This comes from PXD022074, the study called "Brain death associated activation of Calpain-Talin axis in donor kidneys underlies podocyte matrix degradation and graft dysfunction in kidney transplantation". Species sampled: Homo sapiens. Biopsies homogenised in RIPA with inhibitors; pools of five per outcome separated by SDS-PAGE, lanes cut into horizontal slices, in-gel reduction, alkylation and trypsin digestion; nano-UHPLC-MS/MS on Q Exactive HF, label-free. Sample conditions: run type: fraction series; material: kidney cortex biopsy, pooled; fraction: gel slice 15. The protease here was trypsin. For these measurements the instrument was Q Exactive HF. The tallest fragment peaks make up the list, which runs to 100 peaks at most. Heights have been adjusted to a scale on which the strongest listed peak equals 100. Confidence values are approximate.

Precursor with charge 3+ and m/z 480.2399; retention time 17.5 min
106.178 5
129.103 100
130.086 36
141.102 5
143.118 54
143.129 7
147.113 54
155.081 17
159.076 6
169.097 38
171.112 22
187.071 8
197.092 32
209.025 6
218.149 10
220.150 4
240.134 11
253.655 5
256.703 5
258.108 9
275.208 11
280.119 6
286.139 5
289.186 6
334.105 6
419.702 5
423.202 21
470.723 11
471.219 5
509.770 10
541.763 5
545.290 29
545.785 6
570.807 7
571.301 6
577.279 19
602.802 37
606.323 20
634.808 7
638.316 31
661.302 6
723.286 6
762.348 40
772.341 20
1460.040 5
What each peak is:
147.113  y1 +K
275.208  y2 +K
541.763  y8 2+
634.808  y10 2+ +DA
171.112  b2 +VA
286.139  b3 +D
129.103  y1-H2O
130.086  y1-NH3
509.770  y8-CH4SO 2+
602.802  y10-CH4SO 2+
143.118  a2
258.108  internal ADA
334.105  internal DAM(+15.99)
Ranking:
- VADAM(+15.99)KQM(+15.99)QEKK (90%)
Mods: oxidation on M5 and oxidation on M8
Error: +1.6 ppm
Bond coverage: 5 of 11
Protein: Synaptic vesicle membrane protein VAT-1 homolog (VAT1, Q99536)
Protein positions: 367-378
Measured neutral mass: 1437.698 Da